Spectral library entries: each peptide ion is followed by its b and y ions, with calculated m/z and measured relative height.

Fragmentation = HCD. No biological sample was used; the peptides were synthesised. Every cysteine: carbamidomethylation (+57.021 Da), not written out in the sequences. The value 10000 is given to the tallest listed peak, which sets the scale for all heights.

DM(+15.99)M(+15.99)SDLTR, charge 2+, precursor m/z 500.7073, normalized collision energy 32
```
175.119  1831 [y1]
263.070  4543 [b2]
276.167  2120 [y2]
369.676  689 [y6++]
389.251  3853 [y3]
410.105  833 [b3]
443.194  1383 [y7++]
497.137  166 [b4]
504.278  3403 [y4]
591.310  10000 [y5]
612.164  202 [b5]
725.248  57 [b6]
738.345  8281 [y6]
```

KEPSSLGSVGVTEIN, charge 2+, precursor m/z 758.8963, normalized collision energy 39
```
133.061  10000 [y1]
246.145  5771 [y2]
258.145  4084 [b2]
350.187  143 [b7++]
355.198  301 [b3]
393.703  454 [b8++]
442.230  1824 [b4]
443.237  823 [b9++]
471.748  834 [b10++]
476.235  216 [y4]
529.262  2295 [b5]
571.806  332 [b12++]
636.328  177 [b13++]
642.346  1389 [b6]
699.367  941 [b7]
786.399  2649 [b8]
885.468  2451 [b9]
942.489  4629 [b10]
1041.557  1637 [b11]
1142.605  699 [b12]
1271.648  637 [b13]
```

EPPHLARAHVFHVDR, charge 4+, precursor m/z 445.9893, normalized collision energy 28
```
175.119  3545 [y1]
227.103  251 [b2]
263.640  2925 [y4++]
290.146  1479 [y2]
337.174  1815 [y5++]
337.182  1815 [b9+++]
386.709  377 [y6++]
389.214  4639 [y3]
403.220  1437 [y10+++]
440.914  3921 [y11+++]
455.238  279 [y7++]
486.601  8945 [y12+++]
518.952  10000 [y13+++]
526.273  4355 [y4]
536.279  405 [b14+++]
604.326  1647 [y10++]
660.868  5034 [y11++]
673.342  1704 [y5]
729.397  1562 [y12++]
772.410  381 [y6]
```